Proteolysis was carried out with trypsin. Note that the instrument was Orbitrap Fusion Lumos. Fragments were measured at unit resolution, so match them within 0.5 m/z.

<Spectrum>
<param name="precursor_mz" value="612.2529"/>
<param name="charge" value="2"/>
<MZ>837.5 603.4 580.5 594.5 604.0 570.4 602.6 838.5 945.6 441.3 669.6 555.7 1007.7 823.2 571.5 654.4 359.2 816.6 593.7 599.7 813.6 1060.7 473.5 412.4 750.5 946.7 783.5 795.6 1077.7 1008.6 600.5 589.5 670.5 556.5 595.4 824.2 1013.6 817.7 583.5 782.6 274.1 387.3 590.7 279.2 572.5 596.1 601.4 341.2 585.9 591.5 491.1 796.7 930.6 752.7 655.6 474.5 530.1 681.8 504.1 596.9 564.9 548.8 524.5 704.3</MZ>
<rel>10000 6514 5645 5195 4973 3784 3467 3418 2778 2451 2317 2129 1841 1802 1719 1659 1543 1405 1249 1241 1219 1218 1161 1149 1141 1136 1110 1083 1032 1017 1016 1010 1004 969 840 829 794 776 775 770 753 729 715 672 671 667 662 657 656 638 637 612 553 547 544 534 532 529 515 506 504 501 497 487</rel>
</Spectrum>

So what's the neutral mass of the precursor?
1222.491 Da, found by subtracting 1.00728 from the m/z and multiplying the difference by 2.

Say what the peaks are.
{"precursor-H2O^2": 603.4, "y4": 570.4, "y7": 945.6, "y3": 441.3, "y5": 669.6, "y4 isotope": 571.5, "b5": 654.4, "y6": 816.6, "y8": 1060.7, "y7^2": 473.5, "y7 isotope": 946.7, "b6": 783.5, "b8": 1077.7, "y5 isotope": 670.5, "y6 isotope": 817.7, "b2": 279.2, "b7": 930.6, "b5 isotope": 655.6}

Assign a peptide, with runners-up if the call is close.
YDEM[Oxidation]VEFM[Oxidation]K (0.99)

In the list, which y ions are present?
y3, y4, y5, y6, y7 and y8.

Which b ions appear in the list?
b2, b5, b6, b7 and b8.

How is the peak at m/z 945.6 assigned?
The annotation at m/z 945.6 is y7, which stands for the last 7 residues (EMVEFMK), charge 1+.

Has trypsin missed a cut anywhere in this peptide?
Missed cleavages: none.